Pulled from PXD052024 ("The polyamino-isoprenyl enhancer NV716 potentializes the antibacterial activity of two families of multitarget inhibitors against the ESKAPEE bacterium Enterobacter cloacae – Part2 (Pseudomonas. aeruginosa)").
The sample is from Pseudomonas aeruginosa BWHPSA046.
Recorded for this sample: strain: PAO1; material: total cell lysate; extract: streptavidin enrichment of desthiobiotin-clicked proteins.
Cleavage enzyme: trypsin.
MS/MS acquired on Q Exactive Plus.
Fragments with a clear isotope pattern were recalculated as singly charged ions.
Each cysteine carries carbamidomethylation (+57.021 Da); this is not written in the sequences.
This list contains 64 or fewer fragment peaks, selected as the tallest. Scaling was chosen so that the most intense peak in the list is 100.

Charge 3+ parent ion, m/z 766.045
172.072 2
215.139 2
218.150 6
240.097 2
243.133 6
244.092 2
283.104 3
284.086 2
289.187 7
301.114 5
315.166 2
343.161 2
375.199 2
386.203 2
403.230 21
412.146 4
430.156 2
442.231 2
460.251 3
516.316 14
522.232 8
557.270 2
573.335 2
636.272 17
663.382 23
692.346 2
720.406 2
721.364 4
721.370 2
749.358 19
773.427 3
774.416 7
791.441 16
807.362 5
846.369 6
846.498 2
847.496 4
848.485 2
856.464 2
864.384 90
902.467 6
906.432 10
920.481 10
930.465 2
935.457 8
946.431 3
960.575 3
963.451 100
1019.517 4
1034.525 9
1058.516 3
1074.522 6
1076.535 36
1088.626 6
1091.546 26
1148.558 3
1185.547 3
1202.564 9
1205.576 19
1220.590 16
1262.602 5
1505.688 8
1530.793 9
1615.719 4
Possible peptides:
1. FFHKLM(ox)RDEGLVGSDEPFR - 0.90
PTMs: oxidation on M6
Explained intensity: 20%
Bond coverage: 5 of 18
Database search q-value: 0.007
Protein's organism: Pseudomonas aeruginosa
Neutral mass: 2295.113 Da
Order not shown by the fragments: F1-D8, G13-R19
Peaks accounted for: y7 = 807.362, y8 = 906.432, y9 = 1019.517, b8-NH3 = 1074.522, y10 = 1076.535, b8 = 1091.546, parent++ = 1148.558, y11 = 1205.576, b9 = 1220.590